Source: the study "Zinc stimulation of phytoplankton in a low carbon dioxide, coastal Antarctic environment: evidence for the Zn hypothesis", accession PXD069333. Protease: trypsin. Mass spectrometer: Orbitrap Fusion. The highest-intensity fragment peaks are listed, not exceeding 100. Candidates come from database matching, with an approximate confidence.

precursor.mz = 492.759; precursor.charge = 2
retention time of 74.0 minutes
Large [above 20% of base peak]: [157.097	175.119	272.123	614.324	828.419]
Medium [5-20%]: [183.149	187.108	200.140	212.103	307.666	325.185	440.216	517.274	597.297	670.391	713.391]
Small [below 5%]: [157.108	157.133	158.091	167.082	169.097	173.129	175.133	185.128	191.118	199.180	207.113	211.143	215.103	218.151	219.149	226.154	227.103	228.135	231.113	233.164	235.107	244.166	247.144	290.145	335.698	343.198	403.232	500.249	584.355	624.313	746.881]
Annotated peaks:
| m/z | ion |
|---|---|
| 175.119 | y1 +R |
| 290.145 | y2 +D |
| 403.232 | y3 +L |
| 517.274 | y4 +N |
| 614.324 | y5 +P |
| 307.666 | y5^2 |
| 713.391 | y6 +V |
| 828.419 | y7 +D |
| 157.097 | b2 +GV |
| 272.123 | b3 +D |
| 157.108 | y1-18 |
| 158.091 | y1-17 |
| 500.249 | y4-17 |
| 597.297 | y5-17 |
| 187.108 | int(VD-28) |
| 200.140 | int(NL-28) |
| 212.103 | int(PN) |
| 215.103 | int(VD) |
| 228.135 | int(NL) |
| 325.185 | int(PNL) |
| 440.216 | int(PNLD) |
Proposed sequence: GVDVPNLDR [99%]
Modified residues: none
Formula: C41H69N13O15
Theoretical neutral mass: 983.5036 Da
Measured neutral mass: 983.503 Da